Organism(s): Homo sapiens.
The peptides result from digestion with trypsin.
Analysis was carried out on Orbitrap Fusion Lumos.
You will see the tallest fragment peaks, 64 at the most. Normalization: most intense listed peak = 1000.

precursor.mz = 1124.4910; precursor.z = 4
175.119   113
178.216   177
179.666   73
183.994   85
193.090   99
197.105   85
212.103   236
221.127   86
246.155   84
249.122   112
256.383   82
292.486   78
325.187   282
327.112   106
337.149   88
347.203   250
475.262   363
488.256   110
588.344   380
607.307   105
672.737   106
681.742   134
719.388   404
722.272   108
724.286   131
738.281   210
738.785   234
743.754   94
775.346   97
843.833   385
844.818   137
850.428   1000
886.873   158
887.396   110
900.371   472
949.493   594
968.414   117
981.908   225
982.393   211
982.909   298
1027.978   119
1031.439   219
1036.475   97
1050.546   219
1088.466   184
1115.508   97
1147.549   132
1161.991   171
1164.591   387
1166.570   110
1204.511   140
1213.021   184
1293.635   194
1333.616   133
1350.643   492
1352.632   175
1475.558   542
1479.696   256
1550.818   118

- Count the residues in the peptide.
  40 residues long.

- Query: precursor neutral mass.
  Applying (m/z − 1.00728) × 4 yields 4493.935 Da.

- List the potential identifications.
  1. MAC[Carbamidomethyl]GGHGYSHC[Carbamidomethyl]SGLPNIYVNFTPSC[Carbamidomethyl]TFEGENTVMMLQTAR - 99%

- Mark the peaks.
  {"175.119": "y1 +R", "246.155": "y2 +A", "347.203": "y3 +T", "475.262": "y4 +Q", "588.344": "y5 +L", "719.388": "y6 +M", "850.428": "y7 +M", "949.493": "y8 +V", "1050.546": "y9 +T", "1164.591": "y10 +N", "1293.635": "y11 +E", "1350.643": "y12 +G", "1479.696": "y13 +E", "1036.475": "y18^2+", "681.742": "b13^2+", "1475.558": "b14 +L", "738.281": "b14^2+", "843.833": "b16^2+ +PN", "900.371": "b17^2+ +I", "981.908": "b18^2+ +Y", "1031.439": "b19^2+ +V", "1088.466": "b20^2+ +N", "1161.991": "b21^2+ +F", "1147.549": "y10-NH3", "1333.616": "y12-NH3", "327.112": "b7-H2O^2+", "672.737": "b13-H2O^2+", "212.103": "internal PN", "221.127": "internal FT-CO", "249.122": "internal FT", "325.187": "internal LPN", "738.785": "b14^2+ isotope"}

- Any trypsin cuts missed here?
  Zero.

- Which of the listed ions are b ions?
  b13, b14, b16, b17, b18, b19, b20 and b21.

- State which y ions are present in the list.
  y1, y2, y3, y4, y5, y6, y7, y8, y9, y10, y11, y12, y13 and y18.